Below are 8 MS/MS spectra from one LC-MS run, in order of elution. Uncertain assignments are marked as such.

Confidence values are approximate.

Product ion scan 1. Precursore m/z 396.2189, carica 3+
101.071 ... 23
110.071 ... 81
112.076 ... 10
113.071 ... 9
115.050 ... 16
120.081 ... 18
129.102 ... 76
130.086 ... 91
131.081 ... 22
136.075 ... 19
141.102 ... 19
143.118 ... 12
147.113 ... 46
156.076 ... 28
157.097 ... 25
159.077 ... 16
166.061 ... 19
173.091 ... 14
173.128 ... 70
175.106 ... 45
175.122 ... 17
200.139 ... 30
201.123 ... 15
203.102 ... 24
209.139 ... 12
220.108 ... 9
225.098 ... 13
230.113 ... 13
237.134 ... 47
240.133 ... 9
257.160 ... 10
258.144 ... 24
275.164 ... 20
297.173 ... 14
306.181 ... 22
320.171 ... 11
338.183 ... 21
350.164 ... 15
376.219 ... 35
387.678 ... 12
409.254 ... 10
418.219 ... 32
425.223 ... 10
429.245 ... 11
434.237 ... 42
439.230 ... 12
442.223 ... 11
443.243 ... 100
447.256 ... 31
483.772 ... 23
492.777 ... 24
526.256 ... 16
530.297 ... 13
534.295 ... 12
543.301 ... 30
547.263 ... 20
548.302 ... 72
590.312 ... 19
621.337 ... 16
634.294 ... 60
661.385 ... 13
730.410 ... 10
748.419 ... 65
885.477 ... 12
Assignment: TTVHSITATQK (99%)
Calculated monoisotopic mass: 1185.6354 Da
Explained peaks: 147.113 = y1; 376.219 = y3; 447.256 = y4; 548.302 = y5; 661.385 = y6; 748.419 = y7; 885.477 = y8; 443.243 = y8^2; 492.777 = y9^2; 543.301 = y10^2; 203.102 = b2; 439.230 = b4; 526.256 = b5; 129.102 = y1-H2O; 130.086 = y1-NH3; 257.160 = y2-H2O; 258.144 = y2-NH3; 429.245 = y4-H2O; 530.297 = y5-H2O; 730.410 = y7-H2O; 434.237 = y8-H2O^2; 483.772 = y9-H2O^2; 534.295 = y10-H2O^2; 621.337 = b6-H2O; 175.106 = a2; 173.091 = TA internal; 173.128 = TV-CO internal; 201.123 = TV internal; 209.139 = VH-CO internal; 225.098 = HS internal; 230.113 = TQ internal; 237.134 = VH internal; 320.171 = TVH-H2O internal; 338.183 = TVH internal; 101.071 = imm(Q); 110.071 = imm(H)

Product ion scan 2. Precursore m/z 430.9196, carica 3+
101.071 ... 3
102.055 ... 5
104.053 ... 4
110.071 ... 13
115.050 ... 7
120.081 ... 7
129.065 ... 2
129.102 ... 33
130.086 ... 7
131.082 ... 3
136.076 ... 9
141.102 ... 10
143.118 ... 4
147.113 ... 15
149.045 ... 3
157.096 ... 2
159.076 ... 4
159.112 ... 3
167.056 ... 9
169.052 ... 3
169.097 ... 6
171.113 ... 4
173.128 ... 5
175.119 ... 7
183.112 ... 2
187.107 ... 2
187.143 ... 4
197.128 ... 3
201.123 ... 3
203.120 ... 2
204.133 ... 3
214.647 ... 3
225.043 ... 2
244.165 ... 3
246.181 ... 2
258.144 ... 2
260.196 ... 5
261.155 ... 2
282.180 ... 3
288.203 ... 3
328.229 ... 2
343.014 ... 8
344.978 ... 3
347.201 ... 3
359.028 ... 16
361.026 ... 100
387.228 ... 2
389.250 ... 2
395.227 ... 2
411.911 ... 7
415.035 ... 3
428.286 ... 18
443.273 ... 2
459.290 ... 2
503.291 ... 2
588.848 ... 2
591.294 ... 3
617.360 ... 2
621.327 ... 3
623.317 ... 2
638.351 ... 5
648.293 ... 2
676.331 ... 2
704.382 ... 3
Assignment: K[+114.0429]YTEVKPALK (85%)
Calculated monoisotopic mass: 1289.7343 Da
Explained peaks: 147.113 = y1; 260.196 = y2; 428.286 = y4; 214.647 = y4^2; 328.229 = y6^2; 443.273 = y8^2; 129.102 = y1-H2O; 130.086 = y1-NH3; 102.055 = imm(E); 136.076 = imm(Y)

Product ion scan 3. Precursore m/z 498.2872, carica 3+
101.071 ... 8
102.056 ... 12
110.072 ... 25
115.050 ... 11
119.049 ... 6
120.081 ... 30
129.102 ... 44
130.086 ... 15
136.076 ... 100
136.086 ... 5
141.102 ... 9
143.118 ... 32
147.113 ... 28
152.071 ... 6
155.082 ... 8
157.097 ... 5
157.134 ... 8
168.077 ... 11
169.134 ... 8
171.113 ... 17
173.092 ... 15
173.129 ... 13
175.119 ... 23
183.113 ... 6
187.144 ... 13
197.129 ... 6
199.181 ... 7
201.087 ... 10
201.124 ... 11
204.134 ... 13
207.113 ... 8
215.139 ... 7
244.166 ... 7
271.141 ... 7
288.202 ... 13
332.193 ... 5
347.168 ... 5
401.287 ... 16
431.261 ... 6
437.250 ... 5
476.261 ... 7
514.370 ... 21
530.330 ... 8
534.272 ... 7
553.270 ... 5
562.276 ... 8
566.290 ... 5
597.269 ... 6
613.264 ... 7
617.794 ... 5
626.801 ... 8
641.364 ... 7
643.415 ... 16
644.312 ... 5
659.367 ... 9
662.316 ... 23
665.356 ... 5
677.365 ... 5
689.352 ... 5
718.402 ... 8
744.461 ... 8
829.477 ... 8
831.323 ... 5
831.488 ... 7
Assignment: KYQK[+114.0429]STELLIR (65%); KYQK[+114.0429]STEILIR (20%); K[+114.0429]YQKSTELLIR (15%)
Explained peaks for the first candidate: 175.119 = y1; 288.202 = y2; 401.287 = y3; 514.370 = y4; 643.415 = y5; 744.461 = y6; 831.488 = y7; 101.071 = imm(Q); 102.056 = imm(E); 136.076 = imm(Y)

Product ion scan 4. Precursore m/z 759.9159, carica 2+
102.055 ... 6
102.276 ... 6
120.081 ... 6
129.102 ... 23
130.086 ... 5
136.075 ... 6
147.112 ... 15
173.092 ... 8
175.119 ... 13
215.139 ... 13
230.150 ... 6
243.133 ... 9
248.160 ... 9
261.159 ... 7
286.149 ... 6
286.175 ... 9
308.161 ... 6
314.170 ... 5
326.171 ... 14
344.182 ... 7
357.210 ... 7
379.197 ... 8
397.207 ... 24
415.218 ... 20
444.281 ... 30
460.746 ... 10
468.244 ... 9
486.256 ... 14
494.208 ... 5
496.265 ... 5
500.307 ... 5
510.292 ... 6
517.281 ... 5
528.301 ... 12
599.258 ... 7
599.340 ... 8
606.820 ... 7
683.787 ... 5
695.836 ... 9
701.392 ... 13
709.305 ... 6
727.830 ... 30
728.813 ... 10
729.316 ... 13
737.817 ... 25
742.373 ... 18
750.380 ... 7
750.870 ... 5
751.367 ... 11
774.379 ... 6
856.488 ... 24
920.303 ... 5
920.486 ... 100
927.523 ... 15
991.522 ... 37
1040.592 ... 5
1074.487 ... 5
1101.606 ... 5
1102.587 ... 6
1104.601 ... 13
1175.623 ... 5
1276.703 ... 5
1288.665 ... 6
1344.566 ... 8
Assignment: EITALAPSSM[+15.9949]K[+114.0429]IK (99%)
Calculated monoisotopic mass: 1517.8123 Da
Explained peaks: 147.112 = y1; 920.486 = y7; 460.746 = y7^2; 991.522 = y8; 496.265 = y8^2; 1104.601 = y9; 243.133 = b2; 344.182 = b3; 415.218 = b4; 528.301 = b5; 599.340 = b6; 129.102 = y1-H2O; 130.086 = y1-NH3; 856.488 = y7-CH4SO; 927.523 = y8-CH4SO; 326.171 = b3-H2O; 397.207 = b4-H2O; 510.292 = b5-H2O; 102.055 = a1; 215.139 = a2; 500.307 = a5; 173.092 = TA internal; 286.175 = ITA internal; 357.210 = TALA internal; 774.379 = PSSM[+15.9949]K[+114.0429]I internal

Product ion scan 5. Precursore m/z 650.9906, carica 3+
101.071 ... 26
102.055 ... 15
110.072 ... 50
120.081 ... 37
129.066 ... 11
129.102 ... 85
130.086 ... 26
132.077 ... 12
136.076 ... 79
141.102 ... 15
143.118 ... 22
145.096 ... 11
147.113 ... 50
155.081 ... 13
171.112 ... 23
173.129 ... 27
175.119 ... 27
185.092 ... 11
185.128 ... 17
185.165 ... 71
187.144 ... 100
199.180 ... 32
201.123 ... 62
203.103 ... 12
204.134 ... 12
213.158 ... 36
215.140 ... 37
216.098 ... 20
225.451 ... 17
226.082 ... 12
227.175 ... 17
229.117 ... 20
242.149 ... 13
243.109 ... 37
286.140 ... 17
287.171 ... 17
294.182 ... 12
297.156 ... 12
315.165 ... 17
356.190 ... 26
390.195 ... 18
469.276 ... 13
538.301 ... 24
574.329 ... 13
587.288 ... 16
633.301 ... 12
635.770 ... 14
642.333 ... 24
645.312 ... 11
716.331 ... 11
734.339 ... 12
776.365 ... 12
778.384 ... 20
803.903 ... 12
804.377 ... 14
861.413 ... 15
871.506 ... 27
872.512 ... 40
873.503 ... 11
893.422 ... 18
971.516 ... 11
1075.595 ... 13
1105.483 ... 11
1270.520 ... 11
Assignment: VLNQLLTEM[+15.9949]DGM[+15.9949]NAK[+114.0429]K (90%)
Calculated monoisotopic mass: 1949.9550 Da
Explained peaks: 147.113 = y1; 574.329 = y4; 778.384 = y6; 1270.520 = y10; 635.770 = y10^2; 213.158 = b2; 129.102 = y1-H2O; 130.086 = y1-NH3; 1105.483 = y9-CH4SO; 804.377 = y13-NH3^2; 185.165 = a2; 645.312 = p-NH3^3; 101.071 = imm(Q); 102.055 = imm(E)

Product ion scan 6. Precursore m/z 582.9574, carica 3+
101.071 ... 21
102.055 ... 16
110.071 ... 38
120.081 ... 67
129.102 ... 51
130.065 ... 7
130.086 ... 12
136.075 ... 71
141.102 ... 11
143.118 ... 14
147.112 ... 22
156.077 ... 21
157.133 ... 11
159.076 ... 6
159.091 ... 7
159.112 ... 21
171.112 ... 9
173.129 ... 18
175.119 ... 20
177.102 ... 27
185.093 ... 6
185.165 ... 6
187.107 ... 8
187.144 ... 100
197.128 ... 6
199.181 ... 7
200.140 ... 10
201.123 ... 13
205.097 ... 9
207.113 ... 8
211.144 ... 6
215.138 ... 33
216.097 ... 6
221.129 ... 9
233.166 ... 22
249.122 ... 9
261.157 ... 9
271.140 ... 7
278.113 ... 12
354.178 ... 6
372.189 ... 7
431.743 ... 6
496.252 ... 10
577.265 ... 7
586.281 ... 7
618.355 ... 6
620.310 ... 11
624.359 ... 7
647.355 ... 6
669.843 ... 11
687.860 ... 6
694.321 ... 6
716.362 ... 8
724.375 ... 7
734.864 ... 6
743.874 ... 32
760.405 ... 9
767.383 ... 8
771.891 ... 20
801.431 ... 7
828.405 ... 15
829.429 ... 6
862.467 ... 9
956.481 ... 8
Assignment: GFGFVTFKDEK[+114.0429]AMR (55%); GFGFVTFK[+114.0429]DEKAMR (35%)
Explained peaks for the first candidate: 175.119 = y1; 496.252 = y7^2; 620.310 = y9^2; 669.843 = y10^2; 771.891 = y12^2; 205.097 = b2; 734.864 = y11-NH3^2; 177.102 = a2; 102.055 = imm(E); 120.081 = imm(F)

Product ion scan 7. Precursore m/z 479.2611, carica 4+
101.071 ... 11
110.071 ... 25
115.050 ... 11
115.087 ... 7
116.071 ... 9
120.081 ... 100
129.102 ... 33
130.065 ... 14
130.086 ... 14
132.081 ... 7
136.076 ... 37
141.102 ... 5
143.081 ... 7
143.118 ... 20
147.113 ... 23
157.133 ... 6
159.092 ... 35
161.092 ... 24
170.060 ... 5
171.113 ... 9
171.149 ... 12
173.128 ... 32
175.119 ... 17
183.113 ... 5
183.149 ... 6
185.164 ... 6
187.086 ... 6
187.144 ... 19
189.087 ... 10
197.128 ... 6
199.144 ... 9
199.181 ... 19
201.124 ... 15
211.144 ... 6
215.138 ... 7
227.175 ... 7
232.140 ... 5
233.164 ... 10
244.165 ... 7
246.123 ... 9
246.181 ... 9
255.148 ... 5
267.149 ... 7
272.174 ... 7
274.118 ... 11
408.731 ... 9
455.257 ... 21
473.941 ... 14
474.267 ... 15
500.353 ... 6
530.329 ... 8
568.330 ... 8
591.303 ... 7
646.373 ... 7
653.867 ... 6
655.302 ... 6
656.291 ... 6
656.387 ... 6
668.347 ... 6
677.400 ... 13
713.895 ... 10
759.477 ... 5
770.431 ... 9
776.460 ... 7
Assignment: TSWLDGK[+114.0429]HVVFGQVVK (99%)
Calculated monoisotopic mass: 1913.0159 Da | Protein match: Peptidyl-prolyl cis-trans isomerase CYP18-4 (CYP18-4, Q42406)
Explained peaks: 147.113 = y1; 246.181 = y2; 173.128 = y3^2; 530.329 = y5; 677.400 = y6; 776.460 = y7; 656.387 = y11^2; 713.895 = y12^2; 770.431 = y13^2; 189.087 = b2; 129.102 = y1-H2O; 130.086 = y1-NH3; 161.092 = a2; 101.071 = imm(Q); 110.071 = imm(H); 120.081 = imm(F); 159.092 = imm(W)

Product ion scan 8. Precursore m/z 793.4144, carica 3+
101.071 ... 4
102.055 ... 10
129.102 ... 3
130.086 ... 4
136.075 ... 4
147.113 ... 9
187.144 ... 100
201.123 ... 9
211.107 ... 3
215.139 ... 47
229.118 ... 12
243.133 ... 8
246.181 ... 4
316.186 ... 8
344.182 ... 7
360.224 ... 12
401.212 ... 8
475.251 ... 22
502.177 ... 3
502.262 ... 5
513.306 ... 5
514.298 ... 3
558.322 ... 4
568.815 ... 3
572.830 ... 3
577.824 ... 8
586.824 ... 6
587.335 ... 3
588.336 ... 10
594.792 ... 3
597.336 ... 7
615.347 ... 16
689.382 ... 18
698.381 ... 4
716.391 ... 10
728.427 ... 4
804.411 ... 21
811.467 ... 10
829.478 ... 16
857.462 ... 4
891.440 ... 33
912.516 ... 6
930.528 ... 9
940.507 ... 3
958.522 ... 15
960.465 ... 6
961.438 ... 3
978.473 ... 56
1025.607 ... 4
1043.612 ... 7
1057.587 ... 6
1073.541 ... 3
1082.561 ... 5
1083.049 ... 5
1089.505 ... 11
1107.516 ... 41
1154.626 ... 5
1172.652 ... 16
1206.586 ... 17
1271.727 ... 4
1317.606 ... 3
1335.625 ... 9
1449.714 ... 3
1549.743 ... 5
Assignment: TLTGK[+114.0429]TITLEVESSDTIDNVK (99%)
Calculated monoisotopic mass: 2377.2224 Da
Explained peaks: 147.113 = y1; 246.181 = y2; 360.224 = y3; 475.251 = y4; 588.336 = y5; 689.382 = y6; 804.411 = y7; 891.440 = y8; 978.473 = y9; 1107.516 = y10; 1206.586 = y11; 1335.625 = y12; 1082.561 = y19^2; 215.139 = b2; 316.186 = b3; 615.347 = b5; 716.391 = b6; 829.478 = b7; 930.528 = b8; 1043.612 = b9; 1172.652 = b10; 586.824 = b10^2; 1271.727 = b11; 129.102 = y1-H2O; 130.086 = y1-NH3; 960.465 = y9-H2O; 961.438 = y9-NH3; 1089.505 = y10-H2O; 594.792 = y11-H2O^2; 1317.606 = y12-H2O; 1073.541 = y19-H2O^2; 597.336 = b5-H2O; 698.381 = b6-H2O; 811.467 = b7-H2O; 912.516 = b8-H2O; 1025.607 = b9-H2O; 513.306 = b9-H2O^2; 577.824 = b10-H2O^2; 187.144 = a2; 201.123 = EV-CO internal; 211.107 = EV-H2O internal; 229.118 = EV internal; 243.133 = LE internal; 344.182 = TLE internal; 401.212 = TGK[+114.0429] internal; 502.262 = TGK[+114.0429]T internal; 514.298 = LTGK[+114.0429] internal; 558.322 = K[+114.0429]TIT internal; 102.055 = imm(E)

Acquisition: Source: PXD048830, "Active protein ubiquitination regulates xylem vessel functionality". Source organism: Arabidopsis thaliana. Peptides were produced with trypsin as the protease. Spectra from Q Exactive Plus, fragmentation method HCD.